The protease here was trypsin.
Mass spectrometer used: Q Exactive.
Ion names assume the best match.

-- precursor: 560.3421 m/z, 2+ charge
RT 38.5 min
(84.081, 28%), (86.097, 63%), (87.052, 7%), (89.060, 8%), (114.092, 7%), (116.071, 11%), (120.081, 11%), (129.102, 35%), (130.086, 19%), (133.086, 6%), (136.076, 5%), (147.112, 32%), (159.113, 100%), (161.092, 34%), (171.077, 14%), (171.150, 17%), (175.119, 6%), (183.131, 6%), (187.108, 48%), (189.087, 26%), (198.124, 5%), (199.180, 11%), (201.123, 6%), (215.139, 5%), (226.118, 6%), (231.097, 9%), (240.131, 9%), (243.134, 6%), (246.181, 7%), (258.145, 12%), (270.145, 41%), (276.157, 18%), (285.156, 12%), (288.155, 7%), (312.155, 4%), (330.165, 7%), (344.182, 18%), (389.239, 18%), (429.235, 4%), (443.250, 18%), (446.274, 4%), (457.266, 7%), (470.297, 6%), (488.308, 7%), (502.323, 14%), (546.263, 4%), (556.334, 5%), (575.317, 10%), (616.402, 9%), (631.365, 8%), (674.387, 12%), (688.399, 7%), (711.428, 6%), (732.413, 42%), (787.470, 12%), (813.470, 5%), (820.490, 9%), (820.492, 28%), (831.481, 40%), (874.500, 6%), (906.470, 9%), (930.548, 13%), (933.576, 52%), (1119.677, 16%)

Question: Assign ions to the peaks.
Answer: 147.112 (y1 +K); 246.181 (y2 +V); 488.308 (y4 +EL); 616.402 (y5 +K); 820.492 (y7 +GF); 933.576 (y8 +L); 187.108 (b2 +SV); 874.500 (b8); 129.102 (y1-H2O); 130.086 (y1-NH3); 470.297 (y4-H2O); 159.113 (a2); 1119.677 (p); 446.274 (int LGFK); 84.081 (K-NH3 immonium); 86.097 (L/I immonium); 120.081 (F immonium)

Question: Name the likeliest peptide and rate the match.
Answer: SVLGFKELVK
Confidence in the match: confident, 99%
Probable second peptide in the scan: TSVVTELIEK [z=2] - 189.087 (b2); 276.157 (y2); 288.155 (b3); 389.239 (y3); 502.323 (y4); 631.365 (y5); 732.413 (y6); 831.481 (y7); 930.548 (y8)